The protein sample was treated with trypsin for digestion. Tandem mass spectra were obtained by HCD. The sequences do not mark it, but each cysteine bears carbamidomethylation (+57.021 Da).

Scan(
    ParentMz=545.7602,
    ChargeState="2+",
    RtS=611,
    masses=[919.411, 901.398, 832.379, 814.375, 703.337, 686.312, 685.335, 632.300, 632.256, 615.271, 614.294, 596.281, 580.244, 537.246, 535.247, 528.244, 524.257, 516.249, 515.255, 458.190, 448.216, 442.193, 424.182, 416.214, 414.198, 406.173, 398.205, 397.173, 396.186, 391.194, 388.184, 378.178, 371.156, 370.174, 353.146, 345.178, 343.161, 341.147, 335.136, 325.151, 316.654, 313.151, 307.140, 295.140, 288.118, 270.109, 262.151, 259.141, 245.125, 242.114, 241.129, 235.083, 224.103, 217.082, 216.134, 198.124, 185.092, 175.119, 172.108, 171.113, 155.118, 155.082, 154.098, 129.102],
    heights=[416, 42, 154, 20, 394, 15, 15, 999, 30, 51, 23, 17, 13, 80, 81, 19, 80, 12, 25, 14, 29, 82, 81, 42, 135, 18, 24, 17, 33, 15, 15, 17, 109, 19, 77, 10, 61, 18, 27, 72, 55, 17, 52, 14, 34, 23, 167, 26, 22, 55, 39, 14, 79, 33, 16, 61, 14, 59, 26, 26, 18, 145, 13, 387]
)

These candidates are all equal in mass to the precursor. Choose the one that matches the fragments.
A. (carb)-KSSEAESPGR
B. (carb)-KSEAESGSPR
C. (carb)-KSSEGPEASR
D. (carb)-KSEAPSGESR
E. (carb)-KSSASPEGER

Select D ((carb)-KSEAPSGESR).

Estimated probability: 99%
Identified fragments: y(6) 632.300; y(9) 919.411; y(7) 703.337; y(2) 262.151; y(8) 832.379; b(3)-NH3 371.156; b(4)-NH3 442.193; y(5) 535.247; prec-NH3(2+) 537.246; y(1) 175.119; b(2)-NH3 242.114; y(6)(2+) 316.654; y(6)-NH3 615.271; y(9)-H2O 901.398; b(2)-H2O 241.129; int SEA 288.118; int SE 217.082; y(4) 448.216; b(1) 172.108; b(2) 259.141; y(6)-H2O 614.294; int SEA-H2O 270.109; y(2)-NH3 245.125; y(8)-H2O 814.375; b(3)-H2O 370.174; b(6)-H2O(2+) 313.151; y(7)-NH3 686.312; b(3) 388.184; y(3) 391.194; int PS 185.092; int PSGES 458.190